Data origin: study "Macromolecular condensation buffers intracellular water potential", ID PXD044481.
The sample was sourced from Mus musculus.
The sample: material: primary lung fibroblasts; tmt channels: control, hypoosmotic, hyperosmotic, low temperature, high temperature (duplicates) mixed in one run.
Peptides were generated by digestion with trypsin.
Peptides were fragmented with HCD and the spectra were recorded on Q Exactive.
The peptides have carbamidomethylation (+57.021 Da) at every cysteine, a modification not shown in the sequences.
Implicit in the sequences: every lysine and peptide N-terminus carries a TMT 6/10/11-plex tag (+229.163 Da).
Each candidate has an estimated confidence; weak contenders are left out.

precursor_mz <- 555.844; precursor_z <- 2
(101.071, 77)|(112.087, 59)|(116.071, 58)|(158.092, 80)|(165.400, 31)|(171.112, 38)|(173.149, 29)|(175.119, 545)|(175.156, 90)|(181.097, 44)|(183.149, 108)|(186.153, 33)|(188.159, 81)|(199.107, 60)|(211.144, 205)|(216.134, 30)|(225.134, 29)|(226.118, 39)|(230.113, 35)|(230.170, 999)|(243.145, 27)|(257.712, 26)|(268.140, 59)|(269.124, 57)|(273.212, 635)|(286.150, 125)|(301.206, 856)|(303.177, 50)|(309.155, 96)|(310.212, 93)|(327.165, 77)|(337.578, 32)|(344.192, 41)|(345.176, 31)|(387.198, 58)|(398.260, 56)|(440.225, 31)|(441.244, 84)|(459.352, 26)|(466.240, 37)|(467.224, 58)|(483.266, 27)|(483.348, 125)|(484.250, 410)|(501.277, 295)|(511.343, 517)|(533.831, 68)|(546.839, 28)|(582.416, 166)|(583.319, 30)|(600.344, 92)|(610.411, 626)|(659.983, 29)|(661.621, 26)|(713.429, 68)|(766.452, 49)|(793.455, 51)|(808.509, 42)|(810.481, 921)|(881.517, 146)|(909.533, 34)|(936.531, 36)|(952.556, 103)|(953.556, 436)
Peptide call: APLVPTQR
Probability: 0.99
Molecular formula: C47[13C]4H88N13[15N]O13
Calculated monoisotopic mass: 1109.6760 Da
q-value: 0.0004
Protein: Podoplanin (Pdpn, Q62011)
Residues: 66-73
Neutral mass: 1109.673 Da
Residues the ladder does not order: P5-T6
Annotated peaks:
101.071 Imm-Q
112.087 Imm-R-NH3
158.092 y1-NH3+
171.112 PT-CO internal
175.119 y1+
181.097 PT-H2O internal
183.149 PL-CO internal
199.107 PT internal
211.144 PL internal
230.113 TQ internal
230.170 cleaved tag
273.212 a1+
286.150 y2-NH3+
301.206 b1+
303.177 y2+
309.155 PTQ-H2O internal
310.212 PLV internal
327.165 PTQ internal
387.198 y3-NH3+
398.260 b2+
483.266 y4-H2O+
483.348 a3+
484.250 y4-NH3+
501.277 y4+
511.343 b3+
546.839 prec-H2O++
582.416 a4+
583.319 y5-NH3+
600.344 y5+
610.411 b4+
713.429 y6+
793.455 y7-NH3+
808.509 b6+
810.481 y7+